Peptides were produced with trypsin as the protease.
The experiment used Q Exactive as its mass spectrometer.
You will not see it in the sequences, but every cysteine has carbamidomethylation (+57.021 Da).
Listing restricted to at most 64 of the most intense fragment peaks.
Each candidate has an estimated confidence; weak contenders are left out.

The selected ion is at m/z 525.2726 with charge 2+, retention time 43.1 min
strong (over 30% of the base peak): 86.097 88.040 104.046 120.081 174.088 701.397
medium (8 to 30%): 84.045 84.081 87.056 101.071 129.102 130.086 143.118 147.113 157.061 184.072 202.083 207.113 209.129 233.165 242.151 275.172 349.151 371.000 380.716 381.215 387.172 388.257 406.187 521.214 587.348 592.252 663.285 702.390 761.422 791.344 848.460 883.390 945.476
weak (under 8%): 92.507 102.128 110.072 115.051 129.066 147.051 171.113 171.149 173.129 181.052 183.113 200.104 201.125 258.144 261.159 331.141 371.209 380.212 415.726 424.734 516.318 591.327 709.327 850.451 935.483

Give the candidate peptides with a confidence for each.
NSFNAQLQK
Est. probability: 99%
Lower-ranked matches: none

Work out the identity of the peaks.
imm(Q-NH3) = 84.045 | imm(K-NH3) = 84.081 | imm(L/I) = 86.097 | a1+ = 87.056 | imm(Q) = 101.071 | imm(F) = 120.081 | y1-H2O+ = 129.102 | y1-NH3+ = 130.086 | y1+ = 147.113 | a2+ = 174.088 | b2-H2O+ = 184.072 | int. AQ = 200.104 | b2+ = 202.083 | int. QL = 242.151 | y2-NH3+ = 258.144 | y2+ = 275.172 | b3-H2O+ = 331.141 | b3+ = 349.151 | y3+ = 388.257 | y7++ = 424.734 | y4+ = 516.318 | y5+ = 587.348 | y6+ = 701.397 | y7+ = 848.460 | y8+ = 935.483